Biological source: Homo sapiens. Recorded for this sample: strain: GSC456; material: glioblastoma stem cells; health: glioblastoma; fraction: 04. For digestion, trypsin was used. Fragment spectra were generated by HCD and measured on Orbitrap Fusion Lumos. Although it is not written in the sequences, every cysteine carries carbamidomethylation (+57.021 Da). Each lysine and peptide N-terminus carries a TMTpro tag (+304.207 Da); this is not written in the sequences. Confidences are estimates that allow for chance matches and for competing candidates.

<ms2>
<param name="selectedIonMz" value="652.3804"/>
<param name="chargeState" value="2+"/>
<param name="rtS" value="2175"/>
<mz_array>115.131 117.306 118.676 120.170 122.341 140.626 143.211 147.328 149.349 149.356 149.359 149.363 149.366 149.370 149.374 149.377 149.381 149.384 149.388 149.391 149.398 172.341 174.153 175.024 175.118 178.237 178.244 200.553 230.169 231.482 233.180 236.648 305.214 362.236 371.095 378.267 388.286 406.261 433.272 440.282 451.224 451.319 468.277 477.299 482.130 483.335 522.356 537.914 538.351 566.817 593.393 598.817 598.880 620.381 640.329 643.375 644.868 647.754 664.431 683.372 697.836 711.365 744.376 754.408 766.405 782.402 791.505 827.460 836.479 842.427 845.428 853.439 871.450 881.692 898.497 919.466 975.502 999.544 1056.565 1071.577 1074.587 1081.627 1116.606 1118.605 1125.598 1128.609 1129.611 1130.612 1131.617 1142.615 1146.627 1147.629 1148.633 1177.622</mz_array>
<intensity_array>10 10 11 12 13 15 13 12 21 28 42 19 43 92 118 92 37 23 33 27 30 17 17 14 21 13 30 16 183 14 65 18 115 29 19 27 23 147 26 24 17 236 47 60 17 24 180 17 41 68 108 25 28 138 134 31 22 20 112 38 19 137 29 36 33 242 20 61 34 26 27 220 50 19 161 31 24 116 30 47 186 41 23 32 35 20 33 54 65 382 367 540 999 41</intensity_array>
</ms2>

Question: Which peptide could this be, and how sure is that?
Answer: TAM[Dioxidation]AAAK (confidence 0.90)

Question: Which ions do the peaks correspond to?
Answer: y(1) = 451.319, y(2) = 522.356, y(3) = 593.393, y(4) = 664.431, y(5) = 827.460, y(6) = 898.497, b(1) = 406.261, b(2) = 477.299, b(3) = 640.329, b(4) = 711.365, b(5) = 782.402, b(6) = 853.439, a(1) = 378.267, a(4) = 683.372, a(5) = 754.408, p-H2O^2+ = 643.375, tag ion = 305.214

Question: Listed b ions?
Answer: b1, b2, b3, b4, b5 and b6.